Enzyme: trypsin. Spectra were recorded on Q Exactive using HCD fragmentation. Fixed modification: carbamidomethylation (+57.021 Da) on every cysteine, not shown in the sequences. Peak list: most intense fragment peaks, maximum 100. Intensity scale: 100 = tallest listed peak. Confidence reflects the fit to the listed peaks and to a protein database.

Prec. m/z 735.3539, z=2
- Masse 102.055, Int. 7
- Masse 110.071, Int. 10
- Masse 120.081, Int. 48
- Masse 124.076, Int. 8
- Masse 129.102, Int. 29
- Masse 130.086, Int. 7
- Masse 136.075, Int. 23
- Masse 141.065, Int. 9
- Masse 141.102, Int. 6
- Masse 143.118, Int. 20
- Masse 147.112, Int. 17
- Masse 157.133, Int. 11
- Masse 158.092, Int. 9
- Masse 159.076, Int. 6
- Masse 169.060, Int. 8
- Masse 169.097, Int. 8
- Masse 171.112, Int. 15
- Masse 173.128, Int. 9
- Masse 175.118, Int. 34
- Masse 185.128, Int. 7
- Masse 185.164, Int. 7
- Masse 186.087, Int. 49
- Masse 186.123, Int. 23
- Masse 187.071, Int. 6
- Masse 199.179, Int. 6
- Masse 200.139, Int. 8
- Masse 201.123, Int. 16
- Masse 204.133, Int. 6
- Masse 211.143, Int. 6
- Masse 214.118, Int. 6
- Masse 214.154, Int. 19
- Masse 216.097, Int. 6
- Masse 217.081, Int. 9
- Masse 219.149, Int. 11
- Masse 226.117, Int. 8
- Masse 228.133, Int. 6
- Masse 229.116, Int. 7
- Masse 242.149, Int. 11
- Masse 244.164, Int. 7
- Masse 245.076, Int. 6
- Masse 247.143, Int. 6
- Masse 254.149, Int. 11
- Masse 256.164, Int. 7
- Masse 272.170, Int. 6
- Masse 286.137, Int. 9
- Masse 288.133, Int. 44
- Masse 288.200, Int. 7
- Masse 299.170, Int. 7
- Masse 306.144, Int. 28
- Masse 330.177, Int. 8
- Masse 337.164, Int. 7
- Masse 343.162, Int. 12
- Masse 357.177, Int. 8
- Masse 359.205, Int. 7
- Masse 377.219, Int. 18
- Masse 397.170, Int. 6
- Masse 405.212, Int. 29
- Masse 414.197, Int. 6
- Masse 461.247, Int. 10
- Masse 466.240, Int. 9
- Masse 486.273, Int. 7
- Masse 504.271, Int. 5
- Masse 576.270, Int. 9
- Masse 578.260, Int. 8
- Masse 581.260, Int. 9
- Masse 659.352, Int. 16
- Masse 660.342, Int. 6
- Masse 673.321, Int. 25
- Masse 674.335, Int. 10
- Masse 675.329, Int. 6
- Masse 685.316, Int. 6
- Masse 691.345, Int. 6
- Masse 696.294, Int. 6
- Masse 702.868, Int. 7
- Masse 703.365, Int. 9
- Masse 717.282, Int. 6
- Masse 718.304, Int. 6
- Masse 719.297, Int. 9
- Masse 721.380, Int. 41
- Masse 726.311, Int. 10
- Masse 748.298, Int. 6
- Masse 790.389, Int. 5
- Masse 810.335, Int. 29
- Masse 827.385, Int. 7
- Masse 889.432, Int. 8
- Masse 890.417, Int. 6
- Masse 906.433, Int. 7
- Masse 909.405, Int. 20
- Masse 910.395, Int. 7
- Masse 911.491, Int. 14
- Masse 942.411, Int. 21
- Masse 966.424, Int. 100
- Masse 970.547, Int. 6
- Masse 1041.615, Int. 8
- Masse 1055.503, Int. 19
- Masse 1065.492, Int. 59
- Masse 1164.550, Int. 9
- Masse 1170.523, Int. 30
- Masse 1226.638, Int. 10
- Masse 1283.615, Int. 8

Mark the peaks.
y1 175.118; y3 466.240; y4 581.260; y5 696.294; y6 810.335; y7 909.405; y8 966.424; y9 1065.492; y10 1164.550; b2 159.076; b3 306.144; b4 405.212; b9 889.432; y1-NH3 158.092; b2-H2O 141.065; b3-H2O 288.133; b5-H2O 486.273; a4 377.219; internal-VVG 256.164; imm. F 120.081; imm. Y 136.075

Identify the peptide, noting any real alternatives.
1) GTFVVGVNDDQYR - 99%